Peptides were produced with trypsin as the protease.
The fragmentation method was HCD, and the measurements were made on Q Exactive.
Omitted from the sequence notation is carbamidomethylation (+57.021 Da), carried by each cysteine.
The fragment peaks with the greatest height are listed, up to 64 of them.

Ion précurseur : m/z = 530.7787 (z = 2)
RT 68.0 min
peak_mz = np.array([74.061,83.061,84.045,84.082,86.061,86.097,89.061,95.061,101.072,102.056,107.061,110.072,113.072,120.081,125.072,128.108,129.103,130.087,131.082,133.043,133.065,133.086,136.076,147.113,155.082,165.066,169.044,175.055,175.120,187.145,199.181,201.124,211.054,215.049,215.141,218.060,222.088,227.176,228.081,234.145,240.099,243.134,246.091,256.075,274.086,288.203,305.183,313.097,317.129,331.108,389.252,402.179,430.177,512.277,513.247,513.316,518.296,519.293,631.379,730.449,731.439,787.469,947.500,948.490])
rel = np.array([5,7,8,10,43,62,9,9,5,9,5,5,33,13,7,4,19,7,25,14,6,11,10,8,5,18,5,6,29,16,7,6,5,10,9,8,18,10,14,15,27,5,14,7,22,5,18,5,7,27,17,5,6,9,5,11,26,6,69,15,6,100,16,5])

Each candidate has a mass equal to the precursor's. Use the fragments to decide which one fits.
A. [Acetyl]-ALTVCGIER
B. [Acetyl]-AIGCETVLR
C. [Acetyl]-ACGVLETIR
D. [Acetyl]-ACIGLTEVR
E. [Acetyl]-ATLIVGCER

C fits best. Compare the matched b and y ions: 2 for A, 3 for B, 11 for C, 4 for D and 2 for E.

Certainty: 0.85
Annotation:
* 175.120 = y1+
* 288.203 = y2+
* 389.252 = y3+
* 518.296 = y4+
* 631.379 = y5+
* 730.449 = y6+
* 787.469 = y7+
* 947.500 = y8+
* 274.086 = b2+
* 331.108 = b3+
* 430.177 = b4+
* 256.075 = b2-H2O+
* 313.097 = b3-H2O+
* 86.061 = a1+
* 246.091 = a2+
* 402.179 = a4+
* 187.145 = int. TI-CO
* 215.141 = int. TI
* 218.060 = int. CG
* 243.134 = int. LE
* 317.129 = int. CGV
* 74.061 = immonium T
* 84.045 = immonium E-H2O
* 86.097 = immonium L/I
* 102.056 = immonium E
* 133.043 = immonium C(cam)